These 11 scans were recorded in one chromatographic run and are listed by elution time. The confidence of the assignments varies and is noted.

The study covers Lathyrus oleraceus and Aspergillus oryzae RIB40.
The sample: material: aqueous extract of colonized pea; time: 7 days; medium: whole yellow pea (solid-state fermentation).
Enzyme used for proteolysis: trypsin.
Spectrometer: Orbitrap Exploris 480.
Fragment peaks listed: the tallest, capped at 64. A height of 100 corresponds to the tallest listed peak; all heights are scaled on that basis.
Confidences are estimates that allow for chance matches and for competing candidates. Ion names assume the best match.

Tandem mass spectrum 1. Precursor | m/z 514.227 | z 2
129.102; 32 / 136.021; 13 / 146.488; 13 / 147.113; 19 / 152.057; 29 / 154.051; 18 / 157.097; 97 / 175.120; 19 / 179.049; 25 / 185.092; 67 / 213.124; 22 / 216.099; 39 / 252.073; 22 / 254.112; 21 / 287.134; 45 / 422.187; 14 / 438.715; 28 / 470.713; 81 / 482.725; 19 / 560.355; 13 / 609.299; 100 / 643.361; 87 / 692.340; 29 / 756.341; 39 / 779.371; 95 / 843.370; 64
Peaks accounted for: 175.120 (y1), 609.299 (y5), 756.341 (y6), 843.370 (y7), 422.187 (y7^2), 470.713 (y8^2), 185.092 (b2), 692.340 (y6-CH4SO), 779.371 (y7-CH4SO), 438.715 (y8-CH4SO^2), 254.112 (b3-H2O), 157.097 (a2)
Candidates:
- SPSM[Oxidation]GEFTR - 99%
Calculated mass: 1026.4440 Da
Cleavages seen: 5 of 8
Observed mass: 1026.439 Da
Order taken from the database: G5-T8

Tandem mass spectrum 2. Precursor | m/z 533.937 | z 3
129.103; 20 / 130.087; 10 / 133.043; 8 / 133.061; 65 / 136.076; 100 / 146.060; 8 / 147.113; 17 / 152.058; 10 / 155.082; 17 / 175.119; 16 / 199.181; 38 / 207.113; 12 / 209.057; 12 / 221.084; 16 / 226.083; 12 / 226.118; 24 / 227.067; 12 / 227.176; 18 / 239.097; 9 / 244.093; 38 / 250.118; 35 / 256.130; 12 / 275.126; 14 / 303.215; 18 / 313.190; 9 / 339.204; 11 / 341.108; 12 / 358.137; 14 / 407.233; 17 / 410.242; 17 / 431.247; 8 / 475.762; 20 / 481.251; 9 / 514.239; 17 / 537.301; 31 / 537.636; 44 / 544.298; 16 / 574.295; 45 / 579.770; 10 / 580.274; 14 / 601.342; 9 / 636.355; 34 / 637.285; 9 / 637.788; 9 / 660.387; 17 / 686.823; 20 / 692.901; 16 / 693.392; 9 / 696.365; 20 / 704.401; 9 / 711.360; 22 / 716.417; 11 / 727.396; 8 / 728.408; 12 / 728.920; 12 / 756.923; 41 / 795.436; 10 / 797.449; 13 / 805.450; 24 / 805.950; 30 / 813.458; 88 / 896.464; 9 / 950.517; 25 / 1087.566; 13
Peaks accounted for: 175.119 (y1), 574.295 (y5), 711.360 (y6), 579.770 (y10^2), 637.285 (y11^2), 686.823 (y12^2), 227.176 (b2), 199.181 (a2), 133.043 (imm(C(cam))), 580.274 (y10^2 13C), 637.788 (y11^2 13C)
Candidates:
- LIVDC[Carbamidomethyl]STVHPNTSR selected as M+1 - 90%
Calculated mass: 1597.7882 Da
Cleavages seen: 6 of 13
Observed mass: 1598.789 Da (M+1 peak)
Order taken from the database: C5-V8, P10-S13

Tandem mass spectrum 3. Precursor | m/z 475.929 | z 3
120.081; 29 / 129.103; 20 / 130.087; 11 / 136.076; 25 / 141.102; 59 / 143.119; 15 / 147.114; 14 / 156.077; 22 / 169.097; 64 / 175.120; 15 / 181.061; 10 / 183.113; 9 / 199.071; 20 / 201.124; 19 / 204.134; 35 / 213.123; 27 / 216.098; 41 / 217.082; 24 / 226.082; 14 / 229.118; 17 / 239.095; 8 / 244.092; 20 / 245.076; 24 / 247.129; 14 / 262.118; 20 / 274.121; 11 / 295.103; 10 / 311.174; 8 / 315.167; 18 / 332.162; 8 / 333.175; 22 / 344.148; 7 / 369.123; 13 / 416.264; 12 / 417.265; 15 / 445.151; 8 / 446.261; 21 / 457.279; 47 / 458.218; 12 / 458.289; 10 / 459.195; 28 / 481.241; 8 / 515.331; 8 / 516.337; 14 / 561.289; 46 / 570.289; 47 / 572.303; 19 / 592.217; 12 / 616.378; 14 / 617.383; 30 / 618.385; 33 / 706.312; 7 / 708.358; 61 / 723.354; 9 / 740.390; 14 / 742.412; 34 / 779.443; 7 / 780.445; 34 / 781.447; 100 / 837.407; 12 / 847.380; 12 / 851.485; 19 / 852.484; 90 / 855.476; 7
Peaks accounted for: 147.114 (y1), 457.279 (y4), 572.303 (y5), 742.412 (y7), 315.167 (b3), 570.289 (b6), 740.390 (b8), 129.103 (y1-H2O), 130.087 (y1-NH3), 183.113 (b2-NH3), 481.241 (b5-H2O)
Candidates:
- KADPSALGIDPNVK selected as M+1 - 99%
Calculated mass: 1423.7671 Da
Cleavages seen: 7 of 13
Observed mass: 1424.765 Da (M+1 peak)
Order taken from the database: K1-D3, P4-A6, P11-V13

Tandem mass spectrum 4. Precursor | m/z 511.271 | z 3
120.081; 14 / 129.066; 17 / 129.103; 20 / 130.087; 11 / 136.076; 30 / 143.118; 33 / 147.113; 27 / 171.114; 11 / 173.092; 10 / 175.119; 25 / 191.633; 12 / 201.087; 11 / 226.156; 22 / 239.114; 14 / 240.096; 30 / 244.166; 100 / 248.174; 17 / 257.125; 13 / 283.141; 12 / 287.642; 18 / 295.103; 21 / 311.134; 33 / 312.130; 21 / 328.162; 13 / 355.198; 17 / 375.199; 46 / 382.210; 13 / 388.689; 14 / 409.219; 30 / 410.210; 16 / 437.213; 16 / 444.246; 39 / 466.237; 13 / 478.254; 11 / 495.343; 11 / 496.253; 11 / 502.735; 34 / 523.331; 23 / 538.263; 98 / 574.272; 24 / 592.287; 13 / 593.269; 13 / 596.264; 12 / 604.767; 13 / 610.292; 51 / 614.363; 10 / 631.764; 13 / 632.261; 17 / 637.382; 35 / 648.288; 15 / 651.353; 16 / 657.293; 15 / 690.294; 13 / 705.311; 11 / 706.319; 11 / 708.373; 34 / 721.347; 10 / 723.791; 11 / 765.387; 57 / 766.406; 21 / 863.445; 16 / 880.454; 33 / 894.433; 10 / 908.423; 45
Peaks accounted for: 175.119 (y1), 375.199 (y3), 538.263 (y4), 651.353 (y5), 708.373 (y6), 765.387 (y7), 894.433 (y8), 523.331 (b5), 637.382 (b6), 766.406 (b7), 880.454 (b9), 863.445 (b9-NH3), 495.343 (a5), 382.210 (int(GPLN)), 136.076 (imm(Y))
Candidates:
- VRGPLNEGGLYAER selected as M+1 - 99%
Calculated mass: 1529.7950 Da
Cleavages seen: 8 of 13
Observed mass: 1530.791 Da (M+1 peak)
Order taken from the database: V1-L5, A12-E13

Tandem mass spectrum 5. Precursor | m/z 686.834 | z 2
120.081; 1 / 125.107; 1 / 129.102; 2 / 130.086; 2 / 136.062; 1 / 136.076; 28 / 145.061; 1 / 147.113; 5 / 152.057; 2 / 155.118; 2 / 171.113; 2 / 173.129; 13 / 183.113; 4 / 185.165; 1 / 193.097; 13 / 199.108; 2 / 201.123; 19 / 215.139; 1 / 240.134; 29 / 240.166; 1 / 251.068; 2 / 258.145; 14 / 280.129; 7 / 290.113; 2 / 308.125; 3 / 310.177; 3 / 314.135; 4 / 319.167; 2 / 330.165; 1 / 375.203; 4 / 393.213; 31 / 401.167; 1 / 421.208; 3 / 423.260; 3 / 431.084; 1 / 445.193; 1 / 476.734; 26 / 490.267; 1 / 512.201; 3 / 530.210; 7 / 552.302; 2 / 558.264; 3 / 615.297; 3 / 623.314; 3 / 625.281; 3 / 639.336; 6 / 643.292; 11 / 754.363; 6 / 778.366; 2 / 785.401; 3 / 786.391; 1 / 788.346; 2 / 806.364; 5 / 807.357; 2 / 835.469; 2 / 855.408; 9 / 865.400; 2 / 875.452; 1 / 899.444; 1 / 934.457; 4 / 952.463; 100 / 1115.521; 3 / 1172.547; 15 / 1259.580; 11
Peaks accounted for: 147.113 (y1), 310.177 (y2), 423.260 (y3), 552.302 (y4), 639.336 (y5), 754.363 (y6), 855.408 (y7), 952.463 (y8), 476.734 (y8^2), 1115.521 (y9), 558.264 (y9^2), 1172.547 (y10), 1259.580 (y11), 201.123 (b2), 258.145 (b3), 421.208 (b4), 129.102 (y1-H2O), 130.086 (y1-NH3), 934.457 (y8-H2O), 183.113 (b2-H2O), 240.134 (b3-H2O), 173.129 (a2), 393.213 (a4), 145.061 (int(SG)), 171.113 (int(PT-CO)), 199.108 (int(PT)), 290.113 (int(SGY-H2O)), 308.125 (int(SGY)), 314.135 (int(PTD)), 330.165 (int(SEL)), 401.167 (int(PTDS)), 445.193 (int(DSEL)), 530.210 (int(PTDSE)), 643.292 (int(PTDSEL)), 136.076 (imm(Y))
Candidates:
- LSGYPTDSELYK - 99%
Calculated mass: 1371.6558 Da
Cleavages seen: 11 of 11
Observed mass: 1371.653 Da
Order taken from the database: none

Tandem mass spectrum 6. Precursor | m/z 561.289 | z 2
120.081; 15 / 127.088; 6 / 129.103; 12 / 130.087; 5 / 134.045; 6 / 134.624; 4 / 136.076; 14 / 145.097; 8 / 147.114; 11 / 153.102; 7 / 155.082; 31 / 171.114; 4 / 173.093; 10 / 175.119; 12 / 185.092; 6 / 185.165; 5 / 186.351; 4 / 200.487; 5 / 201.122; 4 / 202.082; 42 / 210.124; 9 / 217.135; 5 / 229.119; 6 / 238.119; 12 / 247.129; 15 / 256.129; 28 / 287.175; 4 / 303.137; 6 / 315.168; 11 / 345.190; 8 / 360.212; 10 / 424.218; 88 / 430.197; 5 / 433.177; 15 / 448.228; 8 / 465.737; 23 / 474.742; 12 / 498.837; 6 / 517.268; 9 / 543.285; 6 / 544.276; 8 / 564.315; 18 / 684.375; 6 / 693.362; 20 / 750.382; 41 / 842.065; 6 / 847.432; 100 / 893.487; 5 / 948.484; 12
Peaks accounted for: 175.119 (y1), 564.315 (y4), 693.362 (y5), 750.382 (y6), 847.432 (y7), 424.218 (y7^2), 948.484 (y8), 474.742 (y8^2), 173.093 (b2), 465.737 (y8-H2O^2), 155.082 (b2-H2O), 256.129 (b3-H2O), 145.097 (a2), 544.276 (int(PGEFL)), 120.081 (imm(F))
Candidates:
- ATTPGEFLER selected as M+1 - 99%
Calculated mass: 1119.5560 Da
Cleavages seen: 6 of 9
Observed mass: 1120.563 Da (M+1 peak)
Order taken from the database: A1-T2, F7-E9

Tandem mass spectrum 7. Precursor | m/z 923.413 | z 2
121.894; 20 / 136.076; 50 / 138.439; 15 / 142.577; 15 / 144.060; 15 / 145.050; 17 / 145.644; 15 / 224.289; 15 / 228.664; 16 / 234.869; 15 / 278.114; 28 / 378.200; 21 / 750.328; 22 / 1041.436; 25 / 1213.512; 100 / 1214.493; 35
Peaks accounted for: 378.200 (y4), 750.328 (y8), 1041.436 (y10), 1213.512 (y12), 278.114 (int(YN)), 136.076 (imm(Y))
Candidates:
- ELYNIGDYQADAN[Deamidated]SGSK - 85%
Calculated mass: 1844.8065 Da
Cleavages seen: 4 of 16
Observed mass: 1844.811 Da
Order taken from the database: E1-I5, G6-D7, Y8-Q9, A10-N13, S14-K17

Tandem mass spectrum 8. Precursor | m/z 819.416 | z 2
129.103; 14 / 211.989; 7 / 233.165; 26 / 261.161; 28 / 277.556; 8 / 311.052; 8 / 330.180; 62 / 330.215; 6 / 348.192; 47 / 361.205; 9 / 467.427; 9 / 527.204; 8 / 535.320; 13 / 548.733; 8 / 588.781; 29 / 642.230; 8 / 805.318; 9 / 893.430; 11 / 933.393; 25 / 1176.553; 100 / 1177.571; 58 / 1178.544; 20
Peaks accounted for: 535.320 (y4), 893.430 (y8), 1176.553 (y11), 588.781 (y11^2), 261.161 (b2), 348.192 (b3), 129.103 (y1-H2O), 330.180 (b3-H2O), 233.165 (a2)
Candidates:
- LFSIPADAGDDYKPK selected as M+1 - 90%
Calculated mass: 1635.8144 Da
Cleavages seen: 5 of 14
Observed mass: 1636.817 Da (M+1 peak)
Order taken from the database: L1-F2, P5-D7, A8-D11, Y12-K15

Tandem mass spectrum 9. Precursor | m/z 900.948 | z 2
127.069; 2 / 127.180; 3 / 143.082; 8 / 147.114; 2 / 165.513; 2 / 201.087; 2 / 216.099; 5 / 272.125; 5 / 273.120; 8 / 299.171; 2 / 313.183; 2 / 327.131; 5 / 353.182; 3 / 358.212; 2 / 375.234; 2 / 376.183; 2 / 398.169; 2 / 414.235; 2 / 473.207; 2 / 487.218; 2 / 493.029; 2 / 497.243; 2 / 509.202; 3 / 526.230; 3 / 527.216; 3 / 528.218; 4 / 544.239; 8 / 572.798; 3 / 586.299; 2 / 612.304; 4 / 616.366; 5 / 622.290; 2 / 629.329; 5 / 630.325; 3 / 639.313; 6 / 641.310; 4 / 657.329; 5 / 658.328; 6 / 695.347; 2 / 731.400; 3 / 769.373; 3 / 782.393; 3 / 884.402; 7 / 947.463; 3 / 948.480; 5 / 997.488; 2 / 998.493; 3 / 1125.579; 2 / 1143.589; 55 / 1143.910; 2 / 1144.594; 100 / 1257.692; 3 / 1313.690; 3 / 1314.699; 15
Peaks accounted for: 147.114 (y1), 616.366 (y5), 731.400 (y6), 947.463 (y8), 1143.589 (y10), 1313.690 (y12), 143.082 (b2), 272.125 (b3), 487.218 (b5), 544.239 (b6), 657.329 (b7), 1125.579 (y10-H2O), 526.230 (b6-H2O), 527.216 (b6-NH3), 639.313 (b7-H2O), 629.329 (a7), 273.120 (int(SQG)), 299.171 (int(QGI)), 528.218 (b6-NH3 13C), 658.328 (b7 13C), 1144.594 (y10 13C), 1314.699 (y12 13C)
Candidates:
- AAESQGIPVTDDLQDLK selected as M+1 - 50%
Observed mass: 1799.881 Da (M+1 peak)

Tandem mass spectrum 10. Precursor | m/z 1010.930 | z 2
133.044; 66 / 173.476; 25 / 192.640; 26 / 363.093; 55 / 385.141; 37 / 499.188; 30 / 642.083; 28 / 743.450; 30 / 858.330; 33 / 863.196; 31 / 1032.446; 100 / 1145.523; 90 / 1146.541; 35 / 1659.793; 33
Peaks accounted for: 385.141 (y3), 499.188 (y4), 1032.446 (y9), 1145.523 (y10), 363.093 (b3), 858.330 (b8-H2O), 133.044 (imm(C(cam)))
Candidates:
- SDC[Carbamidomethyl]PDSTLLGTFVENHDN - 90%
Calculated mass: 2019.8480 Da
Cleavages seen: 5 of 17
Observed mass: 2019.845 Da
Order taken from the database: S1-C3, P4-L8, G10-E14, H16-N18

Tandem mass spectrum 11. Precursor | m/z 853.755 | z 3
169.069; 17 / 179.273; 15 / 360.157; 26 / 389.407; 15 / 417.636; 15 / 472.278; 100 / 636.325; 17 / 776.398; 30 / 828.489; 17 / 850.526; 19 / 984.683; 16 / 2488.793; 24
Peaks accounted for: 472.278 (y4), 828.489 (y8), 776.398 (b7), 360.157 (int(PFD))
Candidates:
- VDHLPDVPFDVGEM[Oxidation]YSGLVPIDK selected as M+1 - 60%
Observed mass: 2558.243 Da (M+1 peak)